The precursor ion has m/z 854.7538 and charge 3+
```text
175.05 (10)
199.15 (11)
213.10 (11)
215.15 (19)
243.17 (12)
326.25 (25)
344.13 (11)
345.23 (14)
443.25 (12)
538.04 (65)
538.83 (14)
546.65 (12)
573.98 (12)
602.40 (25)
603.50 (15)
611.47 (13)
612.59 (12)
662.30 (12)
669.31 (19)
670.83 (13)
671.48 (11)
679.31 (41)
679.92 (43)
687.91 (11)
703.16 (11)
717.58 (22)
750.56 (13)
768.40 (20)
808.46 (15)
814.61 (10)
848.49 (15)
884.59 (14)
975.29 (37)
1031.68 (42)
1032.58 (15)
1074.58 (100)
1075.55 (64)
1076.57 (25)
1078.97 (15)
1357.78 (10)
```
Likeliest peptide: ELTPDLVIM[+15.9949]DITMPEMDGVTAVR
Confidence: possible
Alternative assignments: ELTPDLVIMDITM[+15.9949]PEMDGVTAVR - possible
The fragments leave the site open.
Taxon: Ruminiclostridium cellulolyticum
Peak identities under the best match:
```text
175.05 (10) [y1+]
199.15 (11) [?]
213.10 (11) [?]
215.15 (19) [a2+]
243.17 (12) [b2+]
326.25 (25) [?]
344.13 (11) [b3+]
345.23 (14) [y3+]
443.25 (12) [?]
538.04 (65) [y10++]
538.83 (14) [?]
546.65 (12) [?]
573.98 (12) [?]
602.40 (25) [y6+]
603.50 (15) [?]
611.47 (13) [?]
612.59 (12) [?]
662.30 (12) [?]
669.31 (19) [b6+]
670.83 (13) [b12-H2O++ or b12-NH3++]
671.48 (11) [?]
679.31 (41) [b12++]
679.92 (43) [?]
687.91 (11) [?]
703.16 (11) [?]
717.58 (22) [?]
750.56 (13) [?]
768.40 (20) [b7+]
808.46 (15) [?]
814.61 (10) [?]
848.49 (15) [y8+]
884.59 (14) [?]
975.29 (37) [?]
1031.68 (42) [?]
1032.58 (15) [?]
1074.58 (100) [y10+]
1075.55 (64) [y10+ M+1]
1076.57 (25) [?]
1078.97 (15) [?]
1357.78 (10) [b12+]
```

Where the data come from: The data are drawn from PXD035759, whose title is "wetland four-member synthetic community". Sample details: organism: Ruminiclostridium cellulolyticum + Desulfovibrio vulgaris + Methanospirillum hungatei + Methanosaeta concilii; strain: H10 + Hildenborough + JF-1 + GP6; material: cells (quad-culture cell pellet); medium: modified VM medium with 10 g/L cellulose. enzyme=trypsin. Spectra from LTQ Orbitrap Elite, fragmentation method HCD. Low-resolution MS/MS; allow 0.5 m/z on fragment masses.